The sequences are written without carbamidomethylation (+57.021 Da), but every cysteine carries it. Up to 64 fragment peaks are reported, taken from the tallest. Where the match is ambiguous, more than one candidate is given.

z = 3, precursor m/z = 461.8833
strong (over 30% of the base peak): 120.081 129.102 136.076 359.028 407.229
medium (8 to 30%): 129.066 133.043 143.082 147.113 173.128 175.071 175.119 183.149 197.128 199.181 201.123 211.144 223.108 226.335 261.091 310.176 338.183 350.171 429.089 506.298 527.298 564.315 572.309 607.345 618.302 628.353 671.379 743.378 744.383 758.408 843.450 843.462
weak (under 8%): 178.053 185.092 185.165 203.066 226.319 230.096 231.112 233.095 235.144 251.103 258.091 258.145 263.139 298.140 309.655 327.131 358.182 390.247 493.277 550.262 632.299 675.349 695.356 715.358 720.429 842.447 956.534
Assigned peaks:
147.113 → y_1 +K
493.277 → y_4 +AFQ
564.315 → y_5 +A
129.102 → y_1-H2O
258.145 → y_2-NH3
675.349 → y_6-NH3
338.183 → y_6-NH3(2+)
120.081 → immonium F
133.043 → immonium C(cam)
Candidates:
1. EFSPCAQAAFQK (0.90)
Molecular formula: C61H90N16O19S; Mass error: -0.6 ppm; Cleavages seen: 3 of 11; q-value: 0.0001; From protein: Globin a4 (Hbb, A6I7B6); Taxon: Rattus norvegicus; Neutral mass: 1382.628 Da; Order taken from the database: E1-Q7, A9-Q11
Probable co-eluting peptide: ETNLESLPLVDTHSKR, 4+, precursor 460.50. Ions: y_1 175.119, y_3 390.247, y_5 628.353, y_6 743.378, y_7 842.447

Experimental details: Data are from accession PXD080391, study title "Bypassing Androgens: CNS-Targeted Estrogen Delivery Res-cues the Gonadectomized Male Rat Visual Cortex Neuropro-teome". The sample comes from Rattus norvegicus. Sample conditions: strain: Brown Norway; material: visual cortex. The proteins were cleaved with trypsin. For these measurements the instrument was Orbitrap Exploris 480.